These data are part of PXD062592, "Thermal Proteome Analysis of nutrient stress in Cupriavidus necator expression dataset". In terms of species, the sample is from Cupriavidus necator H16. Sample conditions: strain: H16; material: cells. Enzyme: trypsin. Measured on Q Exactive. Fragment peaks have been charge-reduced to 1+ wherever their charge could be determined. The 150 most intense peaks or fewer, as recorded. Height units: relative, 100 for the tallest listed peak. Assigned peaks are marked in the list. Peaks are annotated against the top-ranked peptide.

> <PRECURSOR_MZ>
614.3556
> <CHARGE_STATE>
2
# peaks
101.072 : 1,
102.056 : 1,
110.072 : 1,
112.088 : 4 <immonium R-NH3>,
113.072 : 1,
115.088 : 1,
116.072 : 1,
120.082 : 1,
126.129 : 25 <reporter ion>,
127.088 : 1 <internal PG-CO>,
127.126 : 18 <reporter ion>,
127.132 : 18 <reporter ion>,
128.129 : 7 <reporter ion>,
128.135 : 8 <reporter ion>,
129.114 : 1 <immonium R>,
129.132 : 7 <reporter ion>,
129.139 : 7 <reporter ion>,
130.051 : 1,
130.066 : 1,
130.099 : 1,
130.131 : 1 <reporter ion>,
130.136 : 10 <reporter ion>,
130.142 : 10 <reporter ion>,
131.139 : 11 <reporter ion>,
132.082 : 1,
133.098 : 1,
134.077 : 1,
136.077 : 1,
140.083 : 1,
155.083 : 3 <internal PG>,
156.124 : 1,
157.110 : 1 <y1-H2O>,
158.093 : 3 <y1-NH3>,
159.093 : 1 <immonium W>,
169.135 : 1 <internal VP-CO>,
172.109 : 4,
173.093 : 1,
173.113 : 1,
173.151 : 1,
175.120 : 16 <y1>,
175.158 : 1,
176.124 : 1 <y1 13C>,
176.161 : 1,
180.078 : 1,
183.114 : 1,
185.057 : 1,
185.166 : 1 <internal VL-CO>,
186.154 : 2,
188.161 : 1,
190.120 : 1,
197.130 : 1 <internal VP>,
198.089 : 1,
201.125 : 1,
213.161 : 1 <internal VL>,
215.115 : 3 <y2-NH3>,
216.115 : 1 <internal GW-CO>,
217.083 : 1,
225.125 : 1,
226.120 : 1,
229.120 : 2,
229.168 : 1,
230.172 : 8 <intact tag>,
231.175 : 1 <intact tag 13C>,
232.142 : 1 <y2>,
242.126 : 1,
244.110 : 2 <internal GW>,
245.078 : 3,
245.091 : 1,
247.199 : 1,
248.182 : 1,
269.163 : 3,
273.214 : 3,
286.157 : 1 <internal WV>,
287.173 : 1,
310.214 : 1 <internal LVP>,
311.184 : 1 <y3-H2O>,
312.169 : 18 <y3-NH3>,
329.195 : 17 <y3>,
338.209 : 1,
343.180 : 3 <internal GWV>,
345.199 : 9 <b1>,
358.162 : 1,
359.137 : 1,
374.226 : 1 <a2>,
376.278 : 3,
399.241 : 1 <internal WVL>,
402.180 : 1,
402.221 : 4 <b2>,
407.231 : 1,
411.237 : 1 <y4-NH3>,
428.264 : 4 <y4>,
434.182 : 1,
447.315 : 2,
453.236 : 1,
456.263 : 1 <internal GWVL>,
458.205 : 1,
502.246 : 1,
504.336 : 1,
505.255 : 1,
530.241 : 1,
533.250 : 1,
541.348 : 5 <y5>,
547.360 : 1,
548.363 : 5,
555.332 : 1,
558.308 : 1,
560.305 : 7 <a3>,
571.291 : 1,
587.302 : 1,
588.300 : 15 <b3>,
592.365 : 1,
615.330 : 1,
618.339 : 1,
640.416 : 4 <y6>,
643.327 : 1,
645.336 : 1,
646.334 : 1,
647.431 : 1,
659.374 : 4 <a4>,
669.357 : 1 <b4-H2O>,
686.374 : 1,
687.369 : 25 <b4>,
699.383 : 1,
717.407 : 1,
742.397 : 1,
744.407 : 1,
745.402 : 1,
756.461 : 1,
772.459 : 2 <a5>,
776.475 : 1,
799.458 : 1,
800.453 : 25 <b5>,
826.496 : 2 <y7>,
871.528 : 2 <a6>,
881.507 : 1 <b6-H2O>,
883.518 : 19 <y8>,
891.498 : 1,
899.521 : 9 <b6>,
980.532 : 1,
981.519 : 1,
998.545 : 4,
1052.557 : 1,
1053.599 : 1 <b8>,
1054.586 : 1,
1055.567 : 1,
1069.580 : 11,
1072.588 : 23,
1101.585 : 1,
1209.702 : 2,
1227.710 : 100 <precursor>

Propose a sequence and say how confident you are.
[TMT6plex]-DGWVLVPGR (0.99)

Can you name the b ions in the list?
b1, b2, b3, b4, b5, b6 and b8.

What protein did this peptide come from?
Hypothetical membrane associated protein (H16_A2513, Q0K8S0), residues 99 to 107.

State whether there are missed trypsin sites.
Count: 0.

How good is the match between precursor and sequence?
The deviation from the calculated m/z of 614.3560 is -0.7 ppm.